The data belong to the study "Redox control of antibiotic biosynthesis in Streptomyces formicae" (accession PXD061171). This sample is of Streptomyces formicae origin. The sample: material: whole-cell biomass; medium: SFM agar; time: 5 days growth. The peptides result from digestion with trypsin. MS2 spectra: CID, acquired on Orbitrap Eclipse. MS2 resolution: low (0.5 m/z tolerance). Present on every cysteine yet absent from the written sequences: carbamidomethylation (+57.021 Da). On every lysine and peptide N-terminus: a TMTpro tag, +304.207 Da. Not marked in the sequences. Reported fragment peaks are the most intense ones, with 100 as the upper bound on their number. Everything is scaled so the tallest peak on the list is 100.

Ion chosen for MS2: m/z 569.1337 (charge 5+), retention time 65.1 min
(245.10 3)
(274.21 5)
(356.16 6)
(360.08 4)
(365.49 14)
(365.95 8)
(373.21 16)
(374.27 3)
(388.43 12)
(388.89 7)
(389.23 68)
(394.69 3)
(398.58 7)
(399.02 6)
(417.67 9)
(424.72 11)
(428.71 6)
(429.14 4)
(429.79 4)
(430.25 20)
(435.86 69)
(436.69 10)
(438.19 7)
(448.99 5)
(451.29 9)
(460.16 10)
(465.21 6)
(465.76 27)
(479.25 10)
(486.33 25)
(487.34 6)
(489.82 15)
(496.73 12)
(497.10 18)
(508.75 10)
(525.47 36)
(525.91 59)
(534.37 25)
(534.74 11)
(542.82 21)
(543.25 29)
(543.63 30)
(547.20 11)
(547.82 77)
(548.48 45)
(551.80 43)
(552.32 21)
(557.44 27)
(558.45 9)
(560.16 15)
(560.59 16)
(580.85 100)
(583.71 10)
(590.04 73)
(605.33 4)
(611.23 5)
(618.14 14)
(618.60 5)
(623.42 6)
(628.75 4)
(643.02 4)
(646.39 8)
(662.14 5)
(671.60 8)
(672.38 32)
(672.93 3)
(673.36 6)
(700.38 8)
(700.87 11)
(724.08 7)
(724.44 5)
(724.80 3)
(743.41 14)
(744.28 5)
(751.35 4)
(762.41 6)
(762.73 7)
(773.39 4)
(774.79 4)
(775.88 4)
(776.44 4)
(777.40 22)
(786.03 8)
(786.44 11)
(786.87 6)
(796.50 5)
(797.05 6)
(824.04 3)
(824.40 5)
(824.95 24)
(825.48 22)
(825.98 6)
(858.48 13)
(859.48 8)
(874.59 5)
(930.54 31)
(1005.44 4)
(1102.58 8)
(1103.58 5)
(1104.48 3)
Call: VGSGRPVHVGGKPFDADALVVR, 0.99
Mods: only the fixed ones
Precursor error: +1.8 ppm
Intensity explained: 33%
From protein: Chaperone protein HscA (KY5_6293c, A0A291QHW6)
Position in protein: 69-90
Species: Streptomyces formicae
Neutral mass: 2840.632 Da
Stretches of unproven order: V1-S3, R5-V7, G11-K12, F14-D15, V21-R22
Peak labels: y2+ (274.21) | y3+ (373.21) | y3+ isotope (374.27) | b7++ (479.25) | y4+ (486.33) | y4+ isotope (487.34) | b8++ (547.82) | b3+ (548.48) | y10++ (551.80) | y5+ (557.44) | y5+ isotope (558.45) | b12+++ (580.85) | b4+ (605.33) | y6+ (672.38) | y7+ (743.41) | y7+ isotope (744.28) | b18+++ (786.44) | y12++ (796.50) | y13++ (824.95) | y8+ or b6+ (858.48) | y14++ (874.59) | y9+ (1005.44) | y10+ (1102.58) | y10+ isotope (1103.58)